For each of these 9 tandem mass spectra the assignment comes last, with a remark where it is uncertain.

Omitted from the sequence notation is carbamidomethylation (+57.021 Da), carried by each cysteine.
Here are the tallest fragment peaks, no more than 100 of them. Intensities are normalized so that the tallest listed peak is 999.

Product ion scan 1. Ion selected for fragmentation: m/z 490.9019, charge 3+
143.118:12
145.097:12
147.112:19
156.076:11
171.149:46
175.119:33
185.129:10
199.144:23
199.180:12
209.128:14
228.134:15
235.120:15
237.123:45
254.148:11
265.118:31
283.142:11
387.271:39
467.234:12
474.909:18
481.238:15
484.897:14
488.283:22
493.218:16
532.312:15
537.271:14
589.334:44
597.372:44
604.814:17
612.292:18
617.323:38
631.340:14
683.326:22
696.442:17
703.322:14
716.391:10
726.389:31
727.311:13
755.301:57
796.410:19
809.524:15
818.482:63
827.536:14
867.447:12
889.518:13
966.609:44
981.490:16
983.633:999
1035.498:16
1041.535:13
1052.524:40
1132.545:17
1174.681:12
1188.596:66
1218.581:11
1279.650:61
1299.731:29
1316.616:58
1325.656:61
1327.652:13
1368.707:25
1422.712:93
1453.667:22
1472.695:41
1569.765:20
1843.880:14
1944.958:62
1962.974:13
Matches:
1. GPPAPAPEVEELAR with a calcium ion in place of two protons (+37.947 Da) (unlocalised) (0.40)
Fragment annotation: y12 at 1316.616, b8 at 755.301, y5 at 617.323, y1 at 175.119, y4 at 488.283, parent-18^3 at 484.897, a8 at 727.311, y6 at 716.391

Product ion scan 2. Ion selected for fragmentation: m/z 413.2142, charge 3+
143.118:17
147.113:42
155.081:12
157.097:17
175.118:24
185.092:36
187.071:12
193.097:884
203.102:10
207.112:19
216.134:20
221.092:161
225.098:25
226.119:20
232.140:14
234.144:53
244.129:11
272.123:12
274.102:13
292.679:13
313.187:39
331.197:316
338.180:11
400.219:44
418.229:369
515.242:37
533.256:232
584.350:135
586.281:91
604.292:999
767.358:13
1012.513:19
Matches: unknown

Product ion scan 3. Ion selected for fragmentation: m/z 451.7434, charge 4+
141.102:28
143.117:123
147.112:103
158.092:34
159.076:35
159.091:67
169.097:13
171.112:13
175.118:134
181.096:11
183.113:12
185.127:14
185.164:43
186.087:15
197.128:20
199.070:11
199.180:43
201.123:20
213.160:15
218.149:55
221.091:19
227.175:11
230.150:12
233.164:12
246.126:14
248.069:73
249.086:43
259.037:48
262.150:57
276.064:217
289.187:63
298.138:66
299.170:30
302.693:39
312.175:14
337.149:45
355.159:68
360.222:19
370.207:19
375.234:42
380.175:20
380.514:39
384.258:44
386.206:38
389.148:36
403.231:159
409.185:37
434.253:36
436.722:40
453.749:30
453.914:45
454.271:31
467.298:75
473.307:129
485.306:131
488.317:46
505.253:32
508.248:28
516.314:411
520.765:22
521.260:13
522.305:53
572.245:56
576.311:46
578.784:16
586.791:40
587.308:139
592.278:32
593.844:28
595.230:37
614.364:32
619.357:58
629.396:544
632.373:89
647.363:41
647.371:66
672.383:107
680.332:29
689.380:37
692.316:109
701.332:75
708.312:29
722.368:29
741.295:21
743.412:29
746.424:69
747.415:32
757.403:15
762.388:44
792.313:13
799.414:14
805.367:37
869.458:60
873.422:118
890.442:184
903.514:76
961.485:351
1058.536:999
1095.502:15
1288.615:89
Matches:
1. AVK(me)ATFNPAQDK(me)CGIR (0.85)
Mods: methylation on K3 and methylation on K12
Molecular formula: C78H130N24O23S
Fragment annotation: y9 at 1058.536, y8 at 961.485, y7 at 890.442, y1 at 175.118, b5 at 485.306, a2 at 143.117, y7-17 at 873.422, b6 at 632.373, b5-18 at 467.298, b7 at 746.424, y6 at 762.388, b4 at 384.258, y5 at 647.363, y10^2 at 586.791, y7-18^2 at 436.722, y1-17 at 158.092, y4 at 505.253, b6-18 at 614.364, y9-18^2 at 520.765, b2 at 171.112, y9-17^2 at 521.260

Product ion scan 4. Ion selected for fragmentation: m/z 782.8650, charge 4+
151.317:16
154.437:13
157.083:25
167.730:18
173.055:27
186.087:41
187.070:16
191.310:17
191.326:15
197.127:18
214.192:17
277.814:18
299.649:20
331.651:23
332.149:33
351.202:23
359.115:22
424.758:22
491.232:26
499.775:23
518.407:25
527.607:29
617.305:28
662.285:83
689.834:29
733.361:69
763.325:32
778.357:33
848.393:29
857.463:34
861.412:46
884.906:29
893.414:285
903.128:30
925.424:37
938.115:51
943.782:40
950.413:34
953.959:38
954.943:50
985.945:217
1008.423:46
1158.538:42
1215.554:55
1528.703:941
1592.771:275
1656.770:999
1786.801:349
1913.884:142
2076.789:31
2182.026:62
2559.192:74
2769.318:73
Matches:
1. GDEGPIGHQGPIGQEGAPGRPGS(ph)P(ox)GLPGMPGR (0.10)
2. GDEGPIGHQGPIGQEGAPGRP(ox)GS(ph)PGLPGMPGR (0.10)
3. GDEGPIGHQGPIGQEGAP(ox)GRPGS(ph)PGLPGMPGR (0.10)
4. GDEGPIGHQGPIGQEGAPGRPGS(ph)PGLP(ox)GMPGR (0.10)
Fragment annotation for the first candidate: y17 at 1656.770, y15 at 1528.703, y18^2 at 893.414, y20^2 at 985.945, y19 at 1913.884, b13 at 1215.554, b12 at 1158.538, QG internal at 186.087, parent-18^4 at 778.357, b8 at 763.325, y18-17^2 at 884.906, b2 at 173.055, b4 at 359.115, EG internal at 187.070

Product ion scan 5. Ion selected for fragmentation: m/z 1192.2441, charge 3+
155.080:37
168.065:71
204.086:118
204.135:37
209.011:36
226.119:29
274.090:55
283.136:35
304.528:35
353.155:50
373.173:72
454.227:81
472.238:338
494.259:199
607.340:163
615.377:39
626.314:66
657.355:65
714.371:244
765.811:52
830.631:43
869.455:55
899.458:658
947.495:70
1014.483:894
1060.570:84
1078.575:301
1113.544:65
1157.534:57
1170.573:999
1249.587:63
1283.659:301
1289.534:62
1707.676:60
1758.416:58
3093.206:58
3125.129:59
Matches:
1. EDKVPGPLEIPSGMEDAGP(ox)GADIIGVN(deam)GQGPNLEGK (0.75)
2. EDKVPGPLEIPSGM(ox)EDAGPGADIIGVN(deam)GQGPNLEGK (0.10)
3. EDKVPGPLEIP(ox)SGMEDAGPGADIIGVN(deam)GQGPNLEGK (0.05)
Fragment annotation for the first candidate: y12 at 1170.573, y10 at 1014.483, y9 at 899.458, b4 at 472.238, b10 at 1078.575, y13 at 1283.659, y7 at 714.371, PGPLE internal at 494.259, PGPLEI internal at 607.340, b10-18 at 1060.570, b4-18 at 454.227, b3 at 373.173, b6 at 626.314, y6 at 657.355, y11 at 1113.544, y2 at 204.135, PG internal at 155.080

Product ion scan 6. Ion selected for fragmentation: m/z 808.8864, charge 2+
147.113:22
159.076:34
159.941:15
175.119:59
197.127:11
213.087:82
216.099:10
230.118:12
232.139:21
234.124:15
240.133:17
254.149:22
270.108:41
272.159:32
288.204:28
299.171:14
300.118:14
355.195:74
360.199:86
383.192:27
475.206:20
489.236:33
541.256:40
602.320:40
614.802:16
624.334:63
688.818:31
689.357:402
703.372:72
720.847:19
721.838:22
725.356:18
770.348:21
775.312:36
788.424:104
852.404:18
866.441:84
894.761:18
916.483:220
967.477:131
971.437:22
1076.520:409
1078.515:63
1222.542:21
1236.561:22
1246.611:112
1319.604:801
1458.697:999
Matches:
1. ASPDGLCQVSLQ(deam)QGR (0.95)
Mods: deamidation on Q12
Molecular formula: C65H109N21O25S
Fragment annotation: y13 at 1458.697, y9 at 1076.520, y6 at 689.357, y8 at 916.483, y11 at 1246.611, y7 at 788.424, y3 at 360.199, PD internal at 213.087, y1 at 175.119, PDG internal at 270.108, b6 at 541.256, y5 at 602.320, b2 at 159.076, y4 at 489.236, PDGL internal at 383.192, y2 at 232.139, y13-18^2 at 720.847, y11-18^2 at 614.802, SPD internal at 300.118

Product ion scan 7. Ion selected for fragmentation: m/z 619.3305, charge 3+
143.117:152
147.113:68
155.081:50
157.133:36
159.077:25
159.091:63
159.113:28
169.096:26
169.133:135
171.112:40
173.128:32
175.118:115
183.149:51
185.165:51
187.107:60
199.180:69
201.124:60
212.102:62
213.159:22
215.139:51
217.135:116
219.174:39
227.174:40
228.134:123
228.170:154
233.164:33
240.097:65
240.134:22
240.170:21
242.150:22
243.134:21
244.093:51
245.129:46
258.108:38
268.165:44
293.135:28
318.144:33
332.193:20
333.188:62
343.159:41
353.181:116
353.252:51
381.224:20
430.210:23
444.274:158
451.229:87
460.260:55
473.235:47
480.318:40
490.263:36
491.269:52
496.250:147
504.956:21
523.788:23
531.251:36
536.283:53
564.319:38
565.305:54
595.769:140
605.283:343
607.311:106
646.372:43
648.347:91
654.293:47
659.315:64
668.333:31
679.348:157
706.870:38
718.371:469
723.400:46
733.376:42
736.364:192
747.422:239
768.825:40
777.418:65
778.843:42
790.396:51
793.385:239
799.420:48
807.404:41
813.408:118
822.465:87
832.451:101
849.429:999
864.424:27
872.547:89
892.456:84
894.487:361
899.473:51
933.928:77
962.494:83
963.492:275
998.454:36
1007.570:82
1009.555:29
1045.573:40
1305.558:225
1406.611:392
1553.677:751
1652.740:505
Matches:
1. LRLYCKGADNVIFER with an M+2 precursor (0.75)
Fragment annotation: y8 at 963.492, y12^2 at 736.364, y1 at 175.118, y3 at 451.229, y7 at 892.456, y6 at 777.418, y8-18^2 at 473.235, y4 at 564.319, y5^2 at 332.193

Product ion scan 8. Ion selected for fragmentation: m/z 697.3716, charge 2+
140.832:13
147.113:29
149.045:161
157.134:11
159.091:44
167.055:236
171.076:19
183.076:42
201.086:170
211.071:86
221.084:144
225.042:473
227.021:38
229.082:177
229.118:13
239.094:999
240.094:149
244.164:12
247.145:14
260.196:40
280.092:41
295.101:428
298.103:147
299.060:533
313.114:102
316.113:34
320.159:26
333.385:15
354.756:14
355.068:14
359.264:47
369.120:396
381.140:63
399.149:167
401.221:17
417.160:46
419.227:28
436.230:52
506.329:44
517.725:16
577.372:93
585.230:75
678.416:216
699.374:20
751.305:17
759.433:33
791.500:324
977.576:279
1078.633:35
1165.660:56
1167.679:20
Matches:
1. (+26)-DSSTWLTAFVLK (0.85)
Mods: an acetaldehyde adduct on the N-terminus
Fragment annotation: y7 at 791.500, y8 at 977.576, y6 at 678.416, b2 at 229.082, a2 at 201.086, b4-18 at 399.149, b3-18 at 298.103, y5 at 577.372, b2-18 at 211.071, b5-18 at 585.230, y10 at 1165.660, y3 at 359.264, b4 at 417.160, W immonium at 159.091, y4 at 506.329, y2 at 260.196, y9 at 1078.633, b3 at 316.113, y1 at 147.113, TAFV internal at 419.227, TAF internal at 320.159

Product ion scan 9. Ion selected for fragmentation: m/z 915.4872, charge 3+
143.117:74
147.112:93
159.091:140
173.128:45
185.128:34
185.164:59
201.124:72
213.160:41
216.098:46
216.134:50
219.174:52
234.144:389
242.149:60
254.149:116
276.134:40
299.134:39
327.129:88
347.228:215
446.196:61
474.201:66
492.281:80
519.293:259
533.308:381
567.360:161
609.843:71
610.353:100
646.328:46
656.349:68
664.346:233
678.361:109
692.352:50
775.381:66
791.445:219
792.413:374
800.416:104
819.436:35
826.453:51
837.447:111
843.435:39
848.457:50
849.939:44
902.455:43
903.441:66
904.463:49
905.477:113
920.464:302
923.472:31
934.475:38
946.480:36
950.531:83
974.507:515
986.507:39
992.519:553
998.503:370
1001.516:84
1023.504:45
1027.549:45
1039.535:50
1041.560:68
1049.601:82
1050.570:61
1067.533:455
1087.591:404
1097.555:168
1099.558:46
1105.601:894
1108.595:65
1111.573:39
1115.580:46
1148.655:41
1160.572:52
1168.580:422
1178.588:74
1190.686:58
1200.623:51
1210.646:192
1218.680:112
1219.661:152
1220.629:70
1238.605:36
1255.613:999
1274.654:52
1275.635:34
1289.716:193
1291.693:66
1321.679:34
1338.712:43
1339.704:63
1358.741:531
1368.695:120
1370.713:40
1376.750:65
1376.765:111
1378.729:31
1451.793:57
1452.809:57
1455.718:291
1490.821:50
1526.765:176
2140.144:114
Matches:
1. K(me)YSVWIGGSILASLSTFQQMWISK (0.90)
Mods: methylation on K1
Molecular formula: C129H198N30O34S
Fragment annotation: y10 at 1255.613, b10 at 1105.601, b9 at 992.519, b13-18 at 1358.741, b9-18 at 974.507, y8 at 1067.533, y9 at 1168.580, b10-18 at 1087.591, y2 at 234.144, y4 at 533.308, y6 at 792.413, y7 at 920.464, y12 at 1455.718, y5 at 664.346, b6 at 791.445, y3 at 347.228, b12 at 1289.716, y13 at 1526.765, b20-18^2 at 1097.555, W immonium at 159.091, y11 at 1368.695, b8 at 905.477, b11 at 1218.680, b5 at 678.361, y1 at 147.112, b4 at 492.281, SI internal at 201.124, b11^2 at 609.843, y7-17 at 903.441, y6-17 at 775.381, b13 at 1376.750, a11 at 1190.686, y2-18 at 216.134, b7 at 848.457, SI-28 internal at 173.128, y7-18 at 902.455, FQ internal at 276.134, LA internal at 185.128

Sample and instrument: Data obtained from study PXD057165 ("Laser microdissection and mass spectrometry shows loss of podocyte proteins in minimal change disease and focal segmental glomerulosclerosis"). Source species: Homo sapiens. Observational proteomic study comparing podocyte proteins in laser-microdissected glomeruli from kidney biopsies of adults with minimal change disease and primary focal segmental glomerulosclerosis against membranous nephropathy (proteinuric control) and time-zero kidney transplant biopsies (nonproteinuric control). Each case was processed and analysed separately by label-free LC-MS/MS. Enzyme: trypsin. MS used: Q Exactive.